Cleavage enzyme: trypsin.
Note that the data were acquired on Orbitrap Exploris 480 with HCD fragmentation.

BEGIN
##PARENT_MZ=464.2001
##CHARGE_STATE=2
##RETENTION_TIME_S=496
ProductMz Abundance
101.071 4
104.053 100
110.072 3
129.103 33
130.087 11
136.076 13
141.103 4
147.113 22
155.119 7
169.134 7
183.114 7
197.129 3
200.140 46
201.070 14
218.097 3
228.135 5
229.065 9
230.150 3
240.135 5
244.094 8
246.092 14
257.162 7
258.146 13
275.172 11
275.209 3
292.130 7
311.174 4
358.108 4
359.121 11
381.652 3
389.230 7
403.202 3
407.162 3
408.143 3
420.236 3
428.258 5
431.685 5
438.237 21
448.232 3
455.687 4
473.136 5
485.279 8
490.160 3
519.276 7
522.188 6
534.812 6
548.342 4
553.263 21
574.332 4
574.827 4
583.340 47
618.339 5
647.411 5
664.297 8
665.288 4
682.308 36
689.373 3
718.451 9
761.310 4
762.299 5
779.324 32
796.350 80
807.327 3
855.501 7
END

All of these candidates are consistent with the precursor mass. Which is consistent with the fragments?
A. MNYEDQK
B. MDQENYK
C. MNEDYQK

Choice C, MNEDYQK. Number of matched b and y ions: 5 for A, 3 for B and 8 for C.

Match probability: 0.99
Interpreted peaks:
101.07,Imm-Q
104.05,Imm-M
129.10,y1-H2O
130.09,y1-NH3
136.08,Imm-Y
147.11,y1
218.10,a2
229.07,b2-NH3
244.09,NE internal
246.09,b2
257.16,y2-H2O
258.15,y2-NH3
275.17,y2
292.13,YQ internal
358.11,b3-NH3
359.12,NED internal
408.14,EDY internal
438.24,y3
455.69,precursor-NH3^2+
473.14,b4-NH3
490.16,b4
522.19,NEDY internal
553.26,y4
664.30,y5-H2O
682.31,y5
779.32,y6-NH3
796.35,y6